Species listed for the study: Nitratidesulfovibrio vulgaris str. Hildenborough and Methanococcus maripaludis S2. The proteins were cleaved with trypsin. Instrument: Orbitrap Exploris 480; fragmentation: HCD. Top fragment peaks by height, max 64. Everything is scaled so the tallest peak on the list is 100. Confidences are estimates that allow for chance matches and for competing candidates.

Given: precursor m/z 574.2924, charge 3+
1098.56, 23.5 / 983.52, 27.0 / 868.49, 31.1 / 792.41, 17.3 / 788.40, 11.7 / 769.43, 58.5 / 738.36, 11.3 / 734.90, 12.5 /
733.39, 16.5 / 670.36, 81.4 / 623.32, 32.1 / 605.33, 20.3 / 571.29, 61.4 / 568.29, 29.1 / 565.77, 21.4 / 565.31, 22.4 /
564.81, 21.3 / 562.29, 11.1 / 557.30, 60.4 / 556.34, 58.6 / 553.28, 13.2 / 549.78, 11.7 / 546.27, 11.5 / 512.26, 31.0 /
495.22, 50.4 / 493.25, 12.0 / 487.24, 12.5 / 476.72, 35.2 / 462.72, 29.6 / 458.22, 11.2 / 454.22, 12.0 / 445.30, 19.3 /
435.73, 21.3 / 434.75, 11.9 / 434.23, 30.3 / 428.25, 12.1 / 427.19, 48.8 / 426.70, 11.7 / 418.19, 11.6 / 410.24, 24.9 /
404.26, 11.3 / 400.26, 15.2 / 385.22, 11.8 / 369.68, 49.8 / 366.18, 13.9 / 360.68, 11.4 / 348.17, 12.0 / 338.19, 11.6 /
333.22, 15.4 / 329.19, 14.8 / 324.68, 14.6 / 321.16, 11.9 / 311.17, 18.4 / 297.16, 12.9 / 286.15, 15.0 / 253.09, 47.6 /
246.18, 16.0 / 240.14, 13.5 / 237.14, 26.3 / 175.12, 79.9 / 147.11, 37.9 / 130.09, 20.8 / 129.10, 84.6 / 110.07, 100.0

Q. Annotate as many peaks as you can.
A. 147.11 [y1 +K]; 434.23 [y4 +TGE]; 571.29 [y5 +H]; 286.15 [y5^2]; 670.36 [y6 +V]; 769.43 [y7 +V]; 385.22 [y7^2]; 868.49 [y8 +V]; 434.75 [y8^2]; 983.52 [y9 +D]; 1098.56 [y10 +N(+0.98)]; 549.78 [y10^2]; 734.90 [y13^2 +LEK]; 792.41 [y14^2 +D]; 253.09 [b2 +HD]; 366.18 [b3 +L]; 495.22 [b4 +E]; 623.32 [b5 +K]; 738.36 [b6 +N(+0.98)]; 369.68 [b6^2]; 427.19 [b7^2 +D]; 476.72 [b8^2 +V]; 129.10 [y1-H2O]; 130.09 [y1-NH3]; 553.28 [y5-H2O]; 348.17 [b3-H2O]; 360.68 [b6-H2O^2]; 418.19 [b7-H2O^2]; 338.19 [a3]; 568.29 [precursor-H2O^3]; 237.14 [VH internal]; 458.22 [KN(+0.98)DV internal]; 110.07 [immonium H]

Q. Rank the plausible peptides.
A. HDLEKN(+0.98)DVVVHTGEK, probability 0.99

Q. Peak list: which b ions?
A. b2, b3, b4, b5, b6, b7 and b8.

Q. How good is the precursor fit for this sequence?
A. theoretical_mz=574.2882; error=+7.3 ppm.

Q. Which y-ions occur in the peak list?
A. y1, y4, y5, y6, y7, y8, y9, y10, y13 and y14.

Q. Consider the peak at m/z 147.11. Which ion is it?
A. The peak at m/z 147.11 belongs to y1, i.e. the last residue (K), charge 1+.